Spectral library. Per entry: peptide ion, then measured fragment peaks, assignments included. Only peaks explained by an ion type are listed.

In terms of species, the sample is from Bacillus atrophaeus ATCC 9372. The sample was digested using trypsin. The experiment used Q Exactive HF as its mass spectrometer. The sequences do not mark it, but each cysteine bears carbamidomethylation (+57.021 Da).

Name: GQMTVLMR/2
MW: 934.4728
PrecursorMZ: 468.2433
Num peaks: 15
72.081 388 Imm-V
84.045 108 Imm-Q-NH3
86.097 999 Imm-L/I
104.053 98 Imm-M
158.092 60 a2
169.061 283 b2-NH3
173.129 56 int. TV-CO
175.119 143 y1
186.087 514 b2
201.122 76 int. TV
306.158 87 y2
419.243 223 y3
518.309 149 y4
619.361 398 y5
750.396 332 y6
Reliability: very strong

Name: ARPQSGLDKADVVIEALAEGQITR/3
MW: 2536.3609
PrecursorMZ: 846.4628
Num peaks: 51
175.118 141 y1
187.107 57 int. DV-CO
197.128 45 int. IT-H2O
199.144 54 int. VV
211.119 273 b2-NH3
215.102 50 int. DV
215.138 57 int. IT
228.146 283 b2
243.132 68 int. IE
258.143 58 int. SGL
286.139 48 int. GLD
314.170 90 int. DVV
385.206 54 int. ADVV
389.248 53 y3
414.233 51 int. GLDK
453.255 95 b4
503.776 108 b10-H2O^2
512.778 123 b10^2
517.309 45 y4
540.286 55 b5
561.281 58 b11-H2O^2
561.775 45 b11-NH3^2
570.293 445 b11^2
574.330 421 y5
597.315 77 b6
619.825 384 b12^2
660.853 52 b13-NH3^2
669.363 349 b13^2
691.375 46 y13-NH3^2
703.375 600 y6
710.392 210 b7
725.901 197 b14^2
774.409 962 y7
790.430 157 b15^2
825.421 404 b8
825.937 185 b16^2
840.442 69 p-H2O^3
882.480 78 b17^2
882.974 110 b17^2 13C
887.490 653 y8
953.505 162 b9
958.529 685 y9
1069.553 72 y10-H2O
1087.573 999 y10
1139.564 139 b11
1200.654 923 y11
1220.617 58 b12-H2O
1238.628 109 b12
1299.719 409 y12
1337.695 103 b13
1398.777 62 y13
Reliability: very strong

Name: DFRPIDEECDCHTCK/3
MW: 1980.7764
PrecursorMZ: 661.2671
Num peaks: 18
147.113 463 y1
235.108 425 a2
307.144 264 y2
353.143 334 y5^2
408.191 545 y3
419.204 371 b3
490.673 306 y7^2
545.253 421 y4
611.204 189 y9-NH3^2
622.926 481 y14^3
629.341 592 b5
705.286 256 y5
744.365 999 b6
820.316 545 y6
873.410 742 b7
980.339 551 y7
1002.457 407 b8
1277.512 206 b10
Reliability: very strong

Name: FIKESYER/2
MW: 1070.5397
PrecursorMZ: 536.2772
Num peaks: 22
84.081 246 Imm-K-NH3
86.097 358 Imm-L/I
101.108 19 Imm-K
120.081 587 Imm-F
136.076 19 Imm-Y
158.092 26 y1-NH3
175.119 198 y1
233.164 939 a2
242.185 55 int. IK
261.159 81 b2
397.688 208 y6-NH3^2
406.200 590 y6^2
462.741 96 y7^2
467.225 44 y3
518.295 62 b4
554.255 417 y4
665.284 94 y5-H2O
666.271 26 y5-NH3
683.298 810 y5
794.370 56 y6-NH3
811.393 999 y6
924.470 62 y7
Reliability: very strong